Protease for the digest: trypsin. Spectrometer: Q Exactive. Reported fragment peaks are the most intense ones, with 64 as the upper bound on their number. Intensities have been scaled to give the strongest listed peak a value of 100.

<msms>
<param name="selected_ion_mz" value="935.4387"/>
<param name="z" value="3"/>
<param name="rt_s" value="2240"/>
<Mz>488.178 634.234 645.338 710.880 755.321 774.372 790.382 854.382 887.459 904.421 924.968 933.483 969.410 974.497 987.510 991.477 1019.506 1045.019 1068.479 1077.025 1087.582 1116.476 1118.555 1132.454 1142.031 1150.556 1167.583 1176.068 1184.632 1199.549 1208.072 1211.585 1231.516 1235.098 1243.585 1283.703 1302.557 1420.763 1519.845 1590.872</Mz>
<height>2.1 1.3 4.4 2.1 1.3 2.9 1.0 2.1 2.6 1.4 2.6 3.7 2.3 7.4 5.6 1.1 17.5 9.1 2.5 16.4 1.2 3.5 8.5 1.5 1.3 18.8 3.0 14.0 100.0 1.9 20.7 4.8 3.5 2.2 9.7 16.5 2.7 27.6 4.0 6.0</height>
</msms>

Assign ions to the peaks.
y6 645.338, y7 +E 774.372, y8 +L 887.459, y9 +S 974.497, y10 +L 1087.582, y11 +P 1184.632, y12 +V 1283.703, y13 +H 1420.763, y13 2+ 710.880, y14 +V 1519.845, y15 +A 1590.872, y17 2+ +QM[Oxidation] 933.483, y19 2+ +GD 1019.506, y20 2+ +D 1077.025, y21 2+ +F 1150.556, y22 2+ +D 1208.072, y23 2+ +A 1243.585, y17-NH3 2+ 924.968, y19-CH4SO 2+ 987.510, y20-CH4SO 2+ 1045.019, y21-CH4SO 2+ 1118.555, y21-NH3 2+ 1142.031, y22-CH4SO 2+ 1176.068, y22-NH3 2+ 1199.549, y23-CH4SO 2+ 1211.585, b5-NH3 488.178

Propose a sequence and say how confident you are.
GFNADFDGDQM[Oxidation]AVHVPLSLEAQAEAR - 0.99